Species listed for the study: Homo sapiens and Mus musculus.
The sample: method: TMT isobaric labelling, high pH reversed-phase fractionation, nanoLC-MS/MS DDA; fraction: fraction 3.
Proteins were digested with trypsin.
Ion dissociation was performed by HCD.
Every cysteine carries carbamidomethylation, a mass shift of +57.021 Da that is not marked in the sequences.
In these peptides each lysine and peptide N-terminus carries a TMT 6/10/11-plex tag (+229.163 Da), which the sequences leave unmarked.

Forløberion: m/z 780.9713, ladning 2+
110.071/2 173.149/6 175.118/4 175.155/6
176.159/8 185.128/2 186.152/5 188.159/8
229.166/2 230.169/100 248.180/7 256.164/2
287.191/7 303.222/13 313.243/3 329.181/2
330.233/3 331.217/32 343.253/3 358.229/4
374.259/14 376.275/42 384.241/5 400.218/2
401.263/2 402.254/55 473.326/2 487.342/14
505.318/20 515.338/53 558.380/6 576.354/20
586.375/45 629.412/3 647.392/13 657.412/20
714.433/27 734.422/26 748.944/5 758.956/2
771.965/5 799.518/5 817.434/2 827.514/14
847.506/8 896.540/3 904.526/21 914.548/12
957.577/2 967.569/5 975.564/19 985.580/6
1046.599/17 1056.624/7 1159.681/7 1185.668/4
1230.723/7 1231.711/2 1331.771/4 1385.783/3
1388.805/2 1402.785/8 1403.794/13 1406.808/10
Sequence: TALAAGLSAAEK
Chance of being right: 99%
Other possibilities: none
Theoretical neutral mass: 1559.9289 Da; Precursor mass error: -0.5 ppm; Explained intensity: 84%; Cleavages seen: 11 of 11; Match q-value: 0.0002; Taxon: Mus musculus; Precursor neutral mass: 1559.928 Da
Annotation: internal AL = 185.13, cleaved tag = 230.17, internal ALA = 256.16, a1 = 303.22, internal AGLS = 329.18, b1 = 331.22, a2 = 374.26, y1 = 376.28, b2-H2O = 384.24, b2 = 402.25, a3 = 487.34, y2 = 505.32, b3 = 515.34, a4 = 558.38, y3 = 576.35, b4 = 586.38, a5 = 629.41, y4 = 647.39, b5 = 657.41, b6 = 714.43, y5 = 734.42, precursor-H2O++ = 771.97, a7 = 799.52, b7 = 827.51, y6 = 847.51, b8-H2O = 896.54, y7 = 904.53, b8 = 914.55, b9-H2O = 967.57, y8 = 975.56, b9 = 985.58, y9 = 1046.60, b10 = 1056.62, y10 = 1159.68, b11 = 1185.67, y11 = 1230.72